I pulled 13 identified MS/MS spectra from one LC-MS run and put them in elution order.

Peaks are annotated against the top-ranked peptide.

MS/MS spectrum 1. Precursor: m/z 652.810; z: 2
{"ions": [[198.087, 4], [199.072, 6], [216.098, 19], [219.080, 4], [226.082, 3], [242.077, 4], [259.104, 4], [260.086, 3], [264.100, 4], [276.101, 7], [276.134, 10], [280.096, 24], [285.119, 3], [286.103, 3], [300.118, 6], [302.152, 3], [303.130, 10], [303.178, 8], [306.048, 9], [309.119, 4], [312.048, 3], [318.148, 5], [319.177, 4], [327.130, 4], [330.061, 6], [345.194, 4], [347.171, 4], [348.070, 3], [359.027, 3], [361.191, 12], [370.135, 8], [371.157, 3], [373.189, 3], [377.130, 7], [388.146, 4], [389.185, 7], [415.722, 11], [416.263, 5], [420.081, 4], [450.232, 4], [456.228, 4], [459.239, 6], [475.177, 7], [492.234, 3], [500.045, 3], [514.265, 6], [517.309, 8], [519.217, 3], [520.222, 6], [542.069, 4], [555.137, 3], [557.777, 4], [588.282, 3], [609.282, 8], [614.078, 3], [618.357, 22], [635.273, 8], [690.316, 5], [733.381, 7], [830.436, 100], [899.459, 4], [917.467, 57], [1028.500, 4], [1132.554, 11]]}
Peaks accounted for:
303.178 → y2
416.263 → y3
517.309 → y4
618.357 → y5
733.381 → y6
830.436 → y7
415.722 → y7(2+)
917.467 → y8
459.239 → y8(2+)
1132.554 → y10
260.086 → b2
388.146 → b3
475.177 → b4
899.459 → y8-H2O
450.232 → y8-H2O(2+)
1028.500 → y9-NH3
514.265 → y9-H2O(2+)
557.777 → y10-H2O(2+)
242.077 → b2-H2O
370.135 → b3-H2O
198.087 → internal SQ-H2O
216.098 → internal SQ
285.119 → internal SQS-H2O
300.118 → internal SPD
303.130 → internal SQS
Likeliest peptide: (+43.01)-ESQSPDTTIQR (confidence 99%)
Protein's organism: Homo sapiens

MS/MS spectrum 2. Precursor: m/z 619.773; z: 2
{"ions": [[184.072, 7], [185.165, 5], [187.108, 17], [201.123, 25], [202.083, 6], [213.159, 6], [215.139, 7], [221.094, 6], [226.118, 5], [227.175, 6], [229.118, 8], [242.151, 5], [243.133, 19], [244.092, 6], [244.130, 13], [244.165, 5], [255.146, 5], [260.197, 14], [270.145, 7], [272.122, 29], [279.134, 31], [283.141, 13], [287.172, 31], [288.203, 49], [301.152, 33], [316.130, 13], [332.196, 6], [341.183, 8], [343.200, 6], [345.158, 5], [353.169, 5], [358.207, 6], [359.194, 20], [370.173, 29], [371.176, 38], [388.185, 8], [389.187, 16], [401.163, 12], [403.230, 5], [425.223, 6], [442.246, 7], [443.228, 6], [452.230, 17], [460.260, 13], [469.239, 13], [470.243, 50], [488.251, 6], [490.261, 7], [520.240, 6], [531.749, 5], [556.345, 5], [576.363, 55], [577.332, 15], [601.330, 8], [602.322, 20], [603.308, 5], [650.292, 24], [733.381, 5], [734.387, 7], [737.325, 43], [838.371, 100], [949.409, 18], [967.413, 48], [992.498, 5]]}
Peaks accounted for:
288.203 → y2
403.230 → y3
490.261 → y4
650.292 → y5
737.325 → y6
838.371 → y7
967.413 → y8
272.122 → b2
401.163 → b3
949.409 → y8-H2O
531.749 → y9-H2O(2+)
244.130 → a2
Likeliest peptide: (+43.01)-DLETSC(+57.02)SDIR (confidence 99%)
Protein's organism: Homo sapiens

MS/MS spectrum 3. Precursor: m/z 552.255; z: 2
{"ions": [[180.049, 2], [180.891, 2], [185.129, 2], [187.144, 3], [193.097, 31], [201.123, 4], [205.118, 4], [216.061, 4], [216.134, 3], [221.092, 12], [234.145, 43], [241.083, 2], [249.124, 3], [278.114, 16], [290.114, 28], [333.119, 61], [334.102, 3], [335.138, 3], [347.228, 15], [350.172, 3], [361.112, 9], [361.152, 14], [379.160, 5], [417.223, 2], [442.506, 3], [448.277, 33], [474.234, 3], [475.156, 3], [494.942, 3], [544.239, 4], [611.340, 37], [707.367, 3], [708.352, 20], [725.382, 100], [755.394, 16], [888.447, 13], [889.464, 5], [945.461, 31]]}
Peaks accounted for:
234.145 → y2
347.228 → y3
448.277 → y4
611.340 → y5
725.382 → y6
888.447 → y7
945.461 → y8
216.061 → b2
216.134 → y2-H2O
707.367 → y6-H2O
708.352 → y6-NH3
361.112 → b3-H2O
475.156 → b4-H2O
193.097 → internal GY-CO
201.123 → internal LS
221.092 → internal GY
278.114 → internal YN
335.138 → internal GYN
361.152 → internal NYT-H2O
379.160 → internal NYT
Likeliest peptide: (+43.01)-DGYNYTLSK (confidence 99%)
Protein's organism: Homo sapiens

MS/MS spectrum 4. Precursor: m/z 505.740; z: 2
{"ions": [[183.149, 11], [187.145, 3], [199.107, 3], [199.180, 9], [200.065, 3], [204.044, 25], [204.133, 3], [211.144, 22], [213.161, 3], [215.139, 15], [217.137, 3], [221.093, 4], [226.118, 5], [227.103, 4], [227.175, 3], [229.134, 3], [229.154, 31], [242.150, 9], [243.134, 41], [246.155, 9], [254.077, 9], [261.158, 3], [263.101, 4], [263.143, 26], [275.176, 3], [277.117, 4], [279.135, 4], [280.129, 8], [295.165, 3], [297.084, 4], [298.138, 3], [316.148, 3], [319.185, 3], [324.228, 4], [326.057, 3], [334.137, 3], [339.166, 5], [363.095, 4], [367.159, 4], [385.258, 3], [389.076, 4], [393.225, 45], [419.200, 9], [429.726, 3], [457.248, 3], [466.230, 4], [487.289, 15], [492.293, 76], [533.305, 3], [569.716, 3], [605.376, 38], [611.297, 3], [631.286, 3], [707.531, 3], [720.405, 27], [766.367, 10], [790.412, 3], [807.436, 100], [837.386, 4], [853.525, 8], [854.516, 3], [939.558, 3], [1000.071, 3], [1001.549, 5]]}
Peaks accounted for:
246.155 → y2
393.225 → y3
492.293 → y4
605.376 → y5
720.405 → y6
807.436 → y7
204.044 → b1
790.412 → y7-NH3
213.161 → internal IV
298.138 → internal SDI-H2O
316.148 → internal SDI
Likeliest peptide: (+43.01)-C(+57.02)SDIVFAR (confidence 99%)
Protein's organism: Homo sapiens

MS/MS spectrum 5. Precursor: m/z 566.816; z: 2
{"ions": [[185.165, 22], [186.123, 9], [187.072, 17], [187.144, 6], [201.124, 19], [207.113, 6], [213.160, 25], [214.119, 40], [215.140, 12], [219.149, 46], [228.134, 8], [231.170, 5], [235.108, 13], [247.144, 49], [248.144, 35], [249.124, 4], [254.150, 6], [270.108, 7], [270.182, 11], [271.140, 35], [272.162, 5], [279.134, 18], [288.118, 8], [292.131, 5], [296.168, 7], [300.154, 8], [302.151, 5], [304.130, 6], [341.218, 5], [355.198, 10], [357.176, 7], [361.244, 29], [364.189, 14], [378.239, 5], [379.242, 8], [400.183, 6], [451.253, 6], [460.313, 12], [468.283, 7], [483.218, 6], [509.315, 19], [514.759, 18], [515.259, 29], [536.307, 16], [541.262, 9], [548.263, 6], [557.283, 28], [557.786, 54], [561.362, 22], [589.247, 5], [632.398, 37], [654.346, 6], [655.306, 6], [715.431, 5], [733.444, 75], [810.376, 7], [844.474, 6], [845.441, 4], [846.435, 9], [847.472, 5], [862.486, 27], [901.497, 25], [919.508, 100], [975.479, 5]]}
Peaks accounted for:
361.244 → y3
460.313 → y4
561.362 → y5
632.398 → y6
733.444 → y7
862.486 → y8
919.508 → y9
214.119 → b2
271.140 → b3
400.183 → b4
715.431 → y7-H2O
844.474 → y8-H2O
901.497 → y9-H2O
451.253 → y9-H2O(2+)
483.218 → b5-H2O
655.306 → b7-H2O
186.123 → a2
185.165 → internal VL-CO
187.072 → internal GE
187.144 → internal LT-CO
201.124 → internal TV
213.160 → internal VL
215.140 → internal LT
254.150 → internal ATV-H2O
270.108 → internal GET-H2O
272.162 → internal ATV
288.118 → internal GET
300.154 → internal LGE
Likeliest peptide: (+43.01)-GLGETATVLTK (confidence 99%)
Protein's organism: Homo sapiens

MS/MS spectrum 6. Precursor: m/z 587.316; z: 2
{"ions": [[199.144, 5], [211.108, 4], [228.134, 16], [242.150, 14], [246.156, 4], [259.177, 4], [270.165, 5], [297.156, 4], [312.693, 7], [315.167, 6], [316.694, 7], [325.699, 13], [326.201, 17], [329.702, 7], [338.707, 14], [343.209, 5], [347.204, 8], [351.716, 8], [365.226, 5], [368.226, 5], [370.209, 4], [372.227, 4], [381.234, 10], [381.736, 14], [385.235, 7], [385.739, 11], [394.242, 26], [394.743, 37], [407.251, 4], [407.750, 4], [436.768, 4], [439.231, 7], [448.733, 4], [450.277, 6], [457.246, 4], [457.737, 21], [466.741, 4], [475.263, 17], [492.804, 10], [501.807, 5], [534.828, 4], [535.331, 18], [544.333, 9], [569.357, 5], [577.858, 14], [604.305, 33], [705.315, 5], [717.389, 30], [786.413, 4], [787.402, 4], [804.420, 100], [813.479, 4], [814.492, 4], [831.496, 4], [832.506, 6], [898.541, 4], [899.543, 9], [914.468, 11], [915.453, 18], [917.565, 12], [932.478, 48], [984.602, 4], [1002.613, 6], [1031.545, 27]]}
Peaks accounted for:
246.156 → y2
347.204 → y3
475.263 → y4
604.305 → y5
717.389 → y6
804.420 → y7
932.478 → y8
466.741 → y8(2+)
1031.545 → y9
242.150 → b2
370.209 → b3
786.413 → y7-H2O
914.468 → y8-H2O
915.453 → y8-NH3
457.737 → y8-H2O(2+)
439.231 → b4-H2O
228.134 → internal VQ
297.156 → internal VQS-H2O
315.167 → internal VQS
Likeliest peptide: (+43.01)-VVQSLEQTAR (confidence 99%)
Protein's organism: Homo sapiens

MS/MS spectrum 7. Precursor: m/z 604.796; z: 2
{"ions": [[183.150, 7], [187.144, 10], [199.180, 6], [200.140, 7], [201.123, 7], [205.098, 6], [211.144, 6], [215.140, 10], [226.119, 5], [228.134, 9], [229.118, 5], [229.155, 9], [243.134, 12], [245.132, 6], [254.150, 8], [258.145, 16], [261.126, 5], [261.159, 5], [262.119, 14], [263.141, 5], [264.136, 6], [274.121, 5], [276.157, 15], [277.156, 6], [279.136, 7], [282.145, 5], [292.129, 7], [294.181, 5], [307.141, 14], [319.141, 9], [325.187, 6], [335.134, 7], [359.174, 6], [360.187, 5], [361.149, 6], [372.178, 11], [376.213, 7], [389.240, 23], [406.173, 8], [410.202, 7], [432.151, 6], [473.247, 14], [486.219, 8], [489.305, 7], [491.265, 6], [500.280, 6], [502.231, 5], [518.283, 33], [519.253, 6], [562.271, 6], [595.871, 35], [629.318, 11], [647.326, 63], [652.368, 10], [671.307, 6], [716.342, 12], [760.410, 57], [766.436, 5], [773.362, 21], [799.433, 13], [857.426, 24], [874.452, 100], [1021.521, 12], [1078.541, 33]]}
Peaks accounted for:
276.157 → y2
389.240 → y3
518.283 → y4
647.326 → y5
760.410 → y6
874.452 → y7
1021.521 → y8
1078.541 → y9
335.134 → b3
258.145 → y2-H2O
629.318 → y5-H2O
857.426 → y7-NH3
432.151 → b4-NH3
307.141 → a3
200.140 → internal NL-CO
205.098 → internal GF
215.140 → internal LE-CO
228.134 → internal NL
243.134 → internal LE
262.119 → internal FN
319.141 → internal GFN
372.178 → internal LEE
486.219 → internal NLEE
Likeliest peptide: (+43.01)-SGFNLEELEK (confidence 99%)
Protein's organism: Homo sapiens

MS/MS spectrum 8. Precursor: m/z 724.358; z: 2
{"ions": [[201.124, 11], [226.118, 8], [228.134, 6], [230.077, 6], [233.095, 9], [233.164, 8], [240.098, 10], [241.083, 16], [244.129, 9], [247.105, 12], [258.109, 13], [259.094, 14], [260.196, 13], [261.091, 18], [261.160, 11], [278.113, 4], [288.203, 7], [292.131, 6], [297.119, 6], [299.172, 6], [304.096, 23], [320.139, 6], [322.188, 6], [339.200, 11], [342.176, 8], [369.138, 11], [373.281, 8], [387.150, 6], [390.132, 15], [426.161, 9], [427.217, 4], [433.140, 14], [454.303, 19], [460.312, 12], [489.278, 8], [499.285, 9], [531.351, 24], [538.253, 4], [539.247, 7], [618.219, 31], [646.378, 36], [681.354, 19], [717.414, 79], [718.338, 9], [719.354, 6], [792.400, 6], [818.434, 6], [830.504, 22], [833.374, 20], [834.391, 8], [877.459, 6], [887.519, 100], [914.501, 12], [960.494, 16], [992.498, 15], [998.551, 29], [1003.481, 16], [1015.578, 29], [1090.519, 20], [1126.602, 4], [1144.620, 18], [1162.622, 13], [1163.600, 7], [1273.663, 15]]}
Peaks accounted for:
260.196 → y2
373.281 → y3
460.312 → y4
531.351 → y5
646.378 → y6
717.414 → y7
830.504 → y8
887.519 → y9
1015.578 → y10
1144.620 → y11
1273.663 → y12
304.096 → b2
433.140 → b3
618.219 → b5
998.551 → y10-NH3
499.285 → y10-H2O(2+)
1126.602 → y11-H2O
201.124 → internal SL
240.098 → internal EQ-H2O
241.083 → internal EE-H2O
258.109 → internal EQ
259.094 → internal EE
299.172 → internal QGL
369.138 → internal EEQ-H2O
387.150 → internal EEQ
Likeliest peptide: (+43.01)-MEEQGLADASLLK (confidence 99%)
Protein's organism: Homo sapiens

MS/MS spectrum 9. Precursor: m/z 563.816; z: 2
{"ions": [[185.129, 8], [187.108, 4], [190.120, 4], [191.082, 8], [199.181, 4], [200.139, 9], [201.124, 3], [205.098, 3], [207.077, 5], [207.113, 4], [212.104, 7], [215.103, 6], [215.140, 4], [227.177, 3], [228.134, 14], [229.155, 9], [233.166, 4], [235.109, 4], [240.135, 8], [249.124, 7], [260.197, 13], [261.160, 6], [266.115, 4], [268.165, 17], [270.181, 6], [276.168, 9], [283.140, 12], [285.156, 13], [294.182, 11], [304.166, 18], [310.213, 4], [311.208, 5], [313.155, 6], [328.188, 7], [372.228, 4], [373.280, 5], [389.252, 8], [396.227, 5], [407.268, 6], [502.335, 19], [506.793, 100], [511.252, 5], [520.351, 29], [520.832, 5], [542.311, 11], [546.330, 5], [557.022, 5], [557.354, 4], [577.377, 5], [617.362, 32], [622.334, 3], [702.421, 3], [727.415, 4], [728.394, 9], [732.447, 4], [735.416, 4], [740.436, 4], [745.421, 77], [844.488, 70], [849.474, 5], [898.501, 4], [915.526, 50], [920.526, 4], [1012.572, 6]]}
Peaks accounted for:
276.168 → y2
389.252 → y3
502.335 → y4
617.362 → y5
745.421 → y6
844.488 → y7
915.526 → y8
1012.572 → y9
506.793 → y9(2+)
212.104 → b2
283.140 → b3
372.228 → y3-NH3
727.415 → y6-H2O
728.394 → y6-NH3
898.501 → y8-NH3
199.181 → internal LL-CO
200.139 → internal VQ-CO
215.140 → internal LT
227.177 → internal LL
228.134 → internal VQ
268.165 → internal PAV
396.227 → internal PAVQ
511.252 → internal PAVQD
Likeliest peptide: (+43.01)-APAVQDLLTR (confidence 99%)
Protein's organism: Homo sapiens

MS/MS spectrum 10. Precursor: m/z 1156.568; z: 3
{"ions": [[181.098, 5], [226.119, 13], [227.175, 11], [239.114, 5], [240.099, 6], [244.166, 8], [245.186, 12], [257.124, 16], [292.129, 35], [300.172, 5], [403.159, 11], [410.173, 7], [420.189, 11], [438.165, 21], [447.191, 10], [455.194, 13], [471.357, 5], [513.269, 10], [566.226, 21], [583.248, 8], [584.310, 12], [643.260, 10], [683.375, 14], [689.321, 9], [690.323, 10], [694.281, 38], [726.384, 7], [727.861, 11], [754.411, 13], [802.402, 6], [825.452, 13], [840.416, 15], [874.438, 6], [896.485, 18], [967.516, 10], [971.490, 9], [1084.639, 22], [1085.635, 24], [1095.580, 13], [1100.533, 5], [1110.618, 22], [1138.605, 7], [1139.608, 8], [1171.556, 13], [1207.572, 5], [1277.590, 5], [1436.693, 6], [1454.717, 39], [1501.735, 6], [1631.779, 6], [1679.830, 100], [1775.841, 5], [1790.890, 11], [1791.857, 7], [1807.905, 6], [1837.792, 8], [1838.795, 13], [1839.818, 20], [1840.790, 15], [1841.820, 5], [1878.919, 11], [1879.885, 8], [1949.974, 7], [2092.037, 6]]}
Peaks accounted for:
244.166 → y2
971.490 → y8
1100.533 → y9
1171.556 → y10
1454.717 → y13
727.861 → y13(2+)
1679.830 → y15
840.416 → y15(2+)
1807.905 → y16
1878.919 → y17
1949.974 → y18
2092.037 → y20
438.165 → b3
566.226 → b4
694.281 → b5
1277.590 → b12
1436.693 → y13-H2O
1790.890 → y16-NH3
410.173 → a3
226.119 → internal QP
257.124 → internal QQ
292.129 → internal YQ
420.189 → internal YQQ
455.194 → internal YYQ
513.269 → internal PTATAA
583.248 → internal YYQQ
Likeliest peptide: (-17.03)-QYYQQPTATAAAVAAAAQPQPSVAETYYQTAPK (confidence 90%)
Protein's organism: Homo sapiens

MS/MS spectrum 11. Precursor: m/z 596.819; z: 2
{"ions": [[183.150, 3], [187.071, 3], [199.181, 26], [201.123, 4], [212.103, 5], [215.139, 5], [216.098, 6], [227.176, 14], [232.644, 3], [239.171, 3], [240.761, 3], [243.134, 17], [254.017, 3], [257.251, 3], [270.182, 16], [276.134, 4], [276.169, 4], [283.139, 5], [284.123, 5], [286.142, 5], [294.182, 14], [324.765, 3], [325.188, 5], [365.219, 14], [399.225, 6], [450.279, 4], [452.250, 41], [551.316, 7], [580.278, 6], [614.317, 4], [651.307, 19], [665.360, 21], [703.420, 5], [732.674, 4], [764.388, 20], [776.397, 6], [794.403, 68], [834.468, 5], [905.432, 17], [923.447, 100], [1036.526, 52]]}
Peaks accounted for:
294.182 → y2
365.219 → y3
452.250 → y4
551.316 → y5
665.360 → y6
794.403 → y7
923.447 → y8
1036.526 → y9
270.182 → b2
399.225 → b3
276.169 → y2-H2O
776.397 → y7-H2O
905.432 → y8-H2O
215.139 → internal LE-CO
243.134 → internal LE
Likeliest peptide: (+43.01)-LLEENVSAFK (confidence 99%)
Protein's organism: Homo sapiens

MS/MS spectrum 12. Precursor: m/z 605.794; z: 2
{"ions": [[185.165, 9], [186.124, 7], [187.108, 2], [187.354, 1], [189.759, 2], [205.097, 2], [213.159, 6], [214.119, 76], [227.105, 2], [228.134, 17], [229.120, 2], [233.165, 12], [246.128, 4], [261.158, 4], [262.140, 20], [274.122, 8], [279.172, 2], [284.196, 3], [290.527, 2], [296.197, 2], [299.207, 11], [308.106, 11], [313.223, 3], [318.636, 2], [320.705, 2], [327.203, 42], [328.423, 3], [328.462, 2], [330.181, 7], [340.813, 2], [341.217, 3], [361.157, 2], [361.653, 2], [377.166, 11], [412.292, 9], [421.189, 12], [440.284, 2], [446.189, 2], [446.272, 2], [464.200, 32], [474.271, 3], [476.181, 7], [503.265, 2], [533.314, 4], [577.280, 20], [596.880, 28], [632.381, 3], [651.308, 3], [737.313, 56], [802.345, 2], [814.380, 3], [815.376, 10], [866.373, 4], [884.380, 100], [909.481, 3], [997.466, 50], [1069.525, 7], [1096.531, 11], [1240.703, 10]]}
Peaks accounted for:
262.140 → y2
377.166 → y3
464.200 → y4
577.280 → y5
737.313 → y6
884.380 → y7
997.466 → y8
1096.531 → y9
214.119 → b2
327.203 → b3
474.271 → b4
446.189 → y4-H2O
866.373 → y7-H2O
186.124 → a2
299.207 → a3
185.165 → internal VL-CO
213.159 → internal VL
233.165 → internal LF-CO
246.128 → internal C(+57.02)L-CO
261.158 → internal LF
274.122 → internal C(+57.02)L
308.106 → internal FC(+57.02)
421.189 → internal LFC(+57.02)
476.181 → internal C(+57.02)LSD
Likeliest peptide: (+43.01)-AVLFC(+57.02)LSDDK (confidence 99%)
Protein's organism: Homo sapiens

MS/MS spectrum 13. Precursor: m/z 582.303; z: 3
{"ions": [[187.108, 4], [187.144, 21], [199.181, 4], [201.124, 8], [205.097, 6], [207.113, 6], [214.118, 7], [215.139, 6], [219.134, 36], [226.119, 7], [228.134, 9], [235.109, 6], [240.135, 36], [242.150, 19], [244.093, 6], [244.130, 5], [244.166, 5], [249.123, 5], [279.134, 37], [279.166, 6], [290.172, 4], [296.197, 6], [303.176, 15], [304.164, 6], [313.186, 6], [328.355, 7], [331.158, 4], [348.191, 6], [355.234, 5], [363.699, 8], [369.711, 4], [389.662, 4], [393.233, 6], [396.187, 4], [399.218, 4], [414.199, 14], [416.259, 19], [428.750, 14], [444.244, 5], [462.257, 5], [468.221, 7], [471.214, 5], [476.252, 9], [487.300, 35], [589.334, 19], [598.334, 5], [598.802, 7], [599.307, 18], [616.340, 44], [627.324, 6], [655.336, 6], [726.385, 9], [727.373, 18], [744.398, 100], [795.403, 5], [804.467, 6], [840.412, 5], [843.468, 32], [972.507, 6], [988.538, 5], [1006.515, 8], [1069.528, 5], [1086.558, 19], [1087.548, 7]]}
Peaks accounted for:
303.176 → y2
416.259 → y3
487.300 → y4
616.340 → y5
744.398 → y6
843.468 → y7
972.507 → y8
1086.558 → y9
598.334 → y5-H2O
599.307 → y5-NH3
726.385 → y6-H2O
727.373 → y6-NH3
363.699 → y6-H2O(2+)
1069.528 → y9-NH3
598.802 → y10-H2O(2+)
240.135 → b2-H2O
414.199 → b4-H2O
187.108 → internal SV
201.124 → internal LS
228.134 → internal VQ
242.150 → internal LQ
244.093 → internal NE
313.186 → internal ALQ
Likeliest peptide: (+43.01)-TLSSVQNEVQEALQR (confidence 99%)
Protein's organism: Homo sapiens

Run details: Species of origin: Homo sapiens. Experimental condition: run type: fraction series; material: cell lysate tryptic digest; method: 2D SCX-RP UHPLC-MS/MS, long gradients; fraction: SCX flow-through. The protease here was trypsin. Fragmented by HCD.